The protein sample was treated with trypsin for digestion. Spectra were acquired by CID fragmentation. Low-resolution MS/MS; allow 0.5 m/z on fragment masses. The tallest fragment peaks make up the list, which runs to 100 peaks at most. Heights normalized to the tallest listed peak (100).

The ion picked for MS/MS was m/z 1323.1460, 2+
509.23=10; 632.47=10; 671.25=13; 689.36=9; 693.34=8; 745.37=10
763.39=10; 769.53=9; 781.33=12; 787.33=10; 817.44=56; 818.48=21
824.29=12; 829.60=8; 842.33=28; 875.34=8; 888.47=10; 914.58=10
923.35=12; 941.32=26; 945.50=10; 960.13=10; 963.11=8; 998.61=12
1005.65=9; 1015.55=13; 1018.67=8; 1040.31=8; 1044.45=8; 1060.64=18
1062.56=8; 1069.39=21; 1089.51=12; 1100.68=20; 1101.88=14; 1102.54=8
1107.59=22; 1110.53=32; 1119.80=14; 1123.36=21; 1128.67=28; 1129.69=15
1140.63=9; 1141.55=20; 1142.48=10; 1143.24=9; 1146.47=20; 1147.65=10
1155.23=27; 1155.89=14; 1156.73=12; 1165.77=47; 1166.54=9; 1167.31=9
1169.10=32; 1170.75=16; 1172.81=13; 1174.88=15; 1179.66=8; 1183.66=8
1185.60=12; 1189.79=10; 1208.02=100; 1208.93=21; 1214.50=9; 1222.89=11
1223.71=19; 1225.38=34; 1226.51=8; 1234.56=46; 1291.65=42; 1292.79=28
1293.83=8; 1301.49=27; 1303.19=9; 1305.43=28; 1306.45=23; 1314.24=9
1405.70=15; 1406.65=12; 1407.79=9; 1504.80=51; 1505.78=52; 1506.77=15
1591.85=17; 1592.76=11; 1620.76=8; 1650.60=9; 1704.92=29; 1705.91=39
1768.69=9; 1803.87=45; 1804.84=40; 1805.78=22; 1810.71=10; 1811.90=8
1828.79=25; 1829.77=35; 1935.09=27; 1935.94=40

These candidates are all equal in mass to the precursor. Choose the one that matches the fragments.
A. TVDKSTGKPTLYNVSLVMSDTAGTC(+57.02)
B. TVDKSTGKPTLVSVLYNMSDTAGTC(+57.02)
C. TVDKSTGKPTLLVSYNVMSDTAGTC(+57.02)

A, TVDKSTGKPTLYNVSLVMSDTAGTC(+57.02). b and y ions that find a matching peak: 26 for A, 20 for B and 23 for C.

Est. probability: 99%
Peak identities: y5 at 509.23 | b6 at 632.47 | b7-H2O at 671.25 | b7 at 689.36 | b8 at 817.44 | b8 13C at 818.48 | y8-H2O at 824.29 | y8 at 842.33 | b9 at 914.58 | y9-H2O at 923.35 | y9 at 941.32 | b10-NH3 or y19-H2O^2+ at 998.61 | b10 at 1015.55 | a11 at 1100.68 | b11-H2O or b21-H2O^2+ at 1110.53 | b11 at 1128.67 | b11 13C at 1129.69 | y11 at 1141.55 | y11 13C at 1142.48 | y22^2+ at 1165.77 | b12 at 1291.65 | b12 13C at 1292.79 | prec-H2O^2+ at 1314.24 | b13 at 1405.70 | b13 13C at 1406.65 | b14 at 1504.80 | b14 13C at 1505.78 | b15 at 1591.85 | b15 13C at 1592.76 | b16 at 1704.92 | b17 at 1803.87 | b17 13C at 1804.84 | y17 at 1828.79 | y17 13C at 1829.77 | b18 at 1935.09 | b18 13C at 1935.94